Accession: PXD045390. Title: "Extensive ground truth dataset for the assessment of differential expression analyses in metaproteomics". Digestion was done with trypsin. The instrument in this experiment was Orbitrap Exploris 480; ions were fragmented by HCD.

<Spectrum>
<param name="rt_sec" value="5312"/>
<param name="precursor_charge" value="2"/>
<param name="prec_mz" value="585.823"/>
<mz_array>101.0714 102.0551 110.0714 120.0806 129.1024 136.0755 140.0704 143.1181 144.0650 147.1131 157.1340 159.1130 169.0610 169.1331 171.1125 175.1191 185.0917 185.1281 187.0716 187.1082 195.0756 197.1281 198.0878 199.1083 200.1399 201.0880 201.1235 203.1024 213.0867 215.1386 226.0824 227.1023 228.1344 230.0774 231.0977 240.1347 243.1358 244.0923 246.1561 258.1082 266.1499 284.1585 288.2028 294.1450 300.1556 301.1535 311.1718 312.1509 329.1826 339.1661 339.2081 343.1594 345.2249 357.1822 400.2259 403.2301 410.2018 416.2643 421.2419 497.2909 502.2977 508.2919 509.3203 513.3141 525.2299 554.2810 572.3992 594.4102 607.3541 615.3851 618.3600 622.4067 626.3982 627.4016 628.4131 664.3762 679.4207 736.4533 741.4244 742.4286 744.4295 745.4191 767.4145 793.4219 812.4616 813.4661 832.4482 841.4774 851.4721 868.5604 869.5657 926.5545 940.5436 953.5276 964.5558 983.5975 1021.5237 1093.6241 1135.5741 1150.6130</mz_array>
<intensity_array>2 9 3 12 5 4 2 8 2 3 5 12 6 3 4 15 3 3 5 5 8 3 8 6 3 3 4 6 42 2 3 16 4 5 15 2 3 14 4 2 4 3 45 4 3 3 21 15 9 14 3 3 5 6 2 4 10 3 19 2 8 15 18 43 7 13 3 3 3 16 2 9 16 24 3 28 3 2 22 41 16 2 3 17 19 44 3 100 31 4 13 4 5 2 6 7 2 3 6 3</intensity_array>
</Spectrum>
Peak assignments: a1 at 102.0551, y1 at 175.1191, a2 at 203.1024, b2-18 at 213.0867, b2 at 231.0977, y2 at 288.2028, y3 at 403.2301, y7^2+ at 421.2419, y4 at 502.2977, internal PEIVD at 554.2810, y5 at 615.3851, y6 at 744.4295, y7 at 841.4774, y8 at 940.5436
Peptide call: ETVPEIVDIR
Certainty: 99%
PTMs: none | Chemical formula: C51H87N13O18 | Theoretical neutral mass: 1169.6292 Da | Matched intensity: 31% | Bond coverage: 8 of 9 | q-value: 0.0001 | Precursor neutral mass: 1169.631 Da | Stretches of unproven order: E1-T2
Probable second peptide in the scan: RLPAAIGGDLEGVYVAR/3 at m/z 586.33, with y2 at 246.1561, y3 at 345.2249, b5 at 509.3203, y5 at 607.3541, b6 at 622.4067, y6 at 664.3762, b7 at 679.4207, y7 at 793.4219, b9 at 851.4721, b10 at 964.5558, y11 at 1135.5741